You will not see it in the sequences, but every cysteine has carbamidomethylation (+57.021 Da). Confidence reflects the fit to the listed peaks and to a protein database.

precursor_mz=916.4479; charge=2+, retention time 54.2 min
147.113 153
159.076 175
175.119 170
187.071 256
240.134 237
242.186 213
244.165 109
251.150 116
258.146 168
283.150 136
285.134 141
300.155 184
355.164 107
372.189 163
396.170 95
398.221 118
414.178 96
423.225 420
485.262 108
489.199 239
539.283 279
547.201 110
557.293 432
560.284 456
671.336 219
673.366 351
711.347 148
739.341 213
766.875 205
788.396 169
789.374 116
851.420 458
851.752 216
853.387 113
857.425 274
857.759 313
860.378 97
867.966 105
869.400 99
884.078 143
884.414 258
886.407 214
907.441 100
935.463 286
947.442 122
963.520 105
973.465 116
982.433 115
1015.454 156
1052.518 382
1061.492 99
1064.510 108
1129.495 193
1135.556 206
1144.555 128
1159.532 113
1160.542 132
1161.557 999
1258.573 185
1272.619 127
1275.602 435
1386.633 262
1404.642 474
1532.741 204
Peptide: DAIKENPEFDLHFEK
ID confidence: firm
Modified residues: none
Formula: C83H122N20O27
Calculated monoisotopic mass: 1830.8788 Da
Bonds covered: 12 of 14
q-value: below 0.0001
Protein match: Exocyst complex component 1 (Exoc1, Q8R3S6)
Organism: Mus musculus
Neutral mass: 1830.881 Da
Order not shown by the fragments: D1-A2, F13-E14
Annotation: 1161.56 -> y9, 1404.64 -> y11, 560.28 -> y4, 1275.60 -> y10, 557.29 -> b5, 423.23 -> y3, 673.37 -> y5, 935.46 -> y7, 539.28 -> b5-H2O, 1386.63 -> y11-H2O, 187.07 -> b2, 489.20 -> internal PEFD, 671.34 -> b6, 242.19 -> internal IK, 739.34 -> internal PEFDLH, 766.88 -> y12++, 1532.74 -> y12, 1258.57 -> y10-NH3, 300.16 -> b3, 159.08 -> a2, 788.40 -> y6, 258.15 -> y2-H2O, 372.19 -> internal KEN, 147.11 -> y1, 285.13 -> internal HF, 1160.54 -> b10 isotope, 1272.62 -> b11, 398.22 -> internal LHF, 251.15 -> internal LH, 1159.53 -> b10, 1064.51 -> y8, 907.44 -> prec-H2O++, 414.18 -> internal HFE, 396.17 -> internal HFE-H2O

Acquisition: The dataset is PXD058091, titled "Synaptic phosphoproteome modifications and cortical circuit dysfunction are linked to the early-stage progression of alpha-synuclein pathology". Species of origin: Mus musculus. Sample details: strain: C57; material: sensorimotor cortex homogenate; treatment: alpha-synuclein preformed fibrils; time: 3 months post-injection; extract: phosphopeptide enrichment (PolyMAC). Digestion was done with trypsin. Setup: Orbitrap Fusion Lumos, HCD.